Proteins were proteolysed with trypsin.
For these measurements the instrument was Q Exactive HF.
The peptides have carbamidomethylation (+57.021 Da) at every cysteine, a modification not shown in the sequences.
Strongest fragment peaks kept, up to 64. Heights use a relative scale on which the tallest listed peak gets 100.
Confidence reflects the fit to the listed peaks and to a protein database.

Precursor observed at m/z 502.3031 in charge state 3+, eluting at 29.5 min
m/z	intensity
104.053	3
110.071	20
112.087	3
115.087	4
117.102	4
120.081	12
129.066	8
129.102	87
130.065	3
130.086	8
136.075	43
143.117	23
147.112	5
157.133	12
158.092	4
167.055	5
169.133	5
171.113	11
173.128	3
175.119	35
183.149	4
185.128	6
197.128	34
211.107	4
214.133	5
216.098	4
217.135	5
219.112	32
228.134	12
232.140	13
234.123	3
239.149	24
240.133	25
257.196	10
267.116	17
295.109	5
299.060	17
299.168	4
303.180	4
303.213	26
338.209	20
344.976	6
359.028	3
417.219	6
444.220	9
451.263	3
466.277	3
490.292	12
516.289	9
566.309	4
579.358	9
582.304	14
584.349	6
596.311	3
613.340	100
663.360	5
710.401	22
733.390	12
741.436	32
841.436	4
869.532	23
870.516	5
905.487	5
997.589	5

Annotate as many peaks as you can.
613.340: y5; 175.119: y1; 197.128: a2; 741.436: y6; 869.532: y7; 338.209: b3; 516.289: y4; 584.349: y10++; 417.219: y3; 997.589: y8; 158.092: y1-NH3; 303.180: y2; 112.087: immonium R-NH3; 596.311: y5-NH3

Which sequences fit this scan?
1. [Gln->pyro-Glu]-QLLAVQKKPVNQR (confidence 99%)

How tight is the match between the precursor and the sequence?
m/z (calc) = 502.3035; error = -0.7 ppm.

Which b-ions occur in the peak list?
b3.